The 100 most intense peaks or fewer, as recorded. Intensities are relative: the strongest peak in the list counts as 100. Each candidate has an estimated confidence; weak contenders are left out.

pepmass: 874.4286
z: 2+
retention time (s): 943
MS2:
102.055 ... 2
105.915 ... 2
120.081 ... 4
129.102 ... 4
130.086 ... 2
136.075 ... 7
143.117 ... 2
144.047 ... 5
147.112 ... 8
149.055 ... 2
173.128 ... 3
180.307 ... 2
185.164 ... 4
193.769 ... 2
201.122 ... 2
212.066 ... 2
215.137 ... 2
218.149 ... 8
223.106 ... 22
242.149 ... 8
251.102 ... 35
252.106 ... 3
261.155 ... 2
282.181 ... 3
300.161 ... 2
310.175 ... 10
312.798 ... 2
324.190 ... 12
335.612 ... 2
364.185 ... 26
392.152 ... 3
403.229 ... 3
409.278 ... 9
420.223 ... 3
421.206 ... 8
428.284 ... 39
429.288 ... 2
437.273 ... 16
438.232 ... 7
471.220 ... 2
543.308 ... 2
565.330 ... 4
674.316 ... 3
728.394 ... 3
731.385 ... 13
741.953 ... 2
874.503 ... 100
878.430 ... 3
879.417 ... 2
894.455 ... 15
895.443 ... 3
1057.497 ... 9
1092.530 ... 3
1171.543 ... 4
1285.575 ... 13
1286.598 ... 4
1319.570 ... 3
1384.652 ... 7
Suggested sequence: SYLVNNYYSTDPLAK
Certainty: 99%
Alternatives: nothing close
Elemental formula: C80H118N18O26
Theoretical neutral mass: 1746.8465 Da
Precursor error: -2.2 ppm
Fragment ions: 147.11 -> y1 +K | 218.15 -> y2 +A | 428.28 -> y4 +PL | 543.31 -> y5 +D | 731.39 -> y7 +ST | 894.46 -> y8 +Y | 1057.50 -> y9 +Y | 1171.54 -> y10 +N | 1285.58 -> y11 +N | 1384.65 -> y12 +V | 251.10 -> b2 +SY | 364.19 -> b3 +L | 129.10 -> y1-H2O | 130.09 -> y1-NH3 | 201.12 -> y2-NH3 | 674.32 -> b6-NH3 | 223.11 -> a2 | 282.18 -> PLA internal | 392.15 -> NNY internal | 136.08 -> immonium Y | 252.11 -> b2 iso1 | 429.29 -> y4 iso1

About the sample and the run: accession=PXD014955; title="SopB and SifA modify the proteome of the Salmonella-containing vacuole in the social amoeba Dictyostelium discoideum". Organisms in this study: Dictyostelium discoideum and Salmonella enterica subsp. enterica serovar Typhimurium str. 14028S. Sample conditions: fraction: gel slice 2. The proteins had been digested by trypsin. Mass spectrometer: Q Exactive. Fragmentation method: HCD.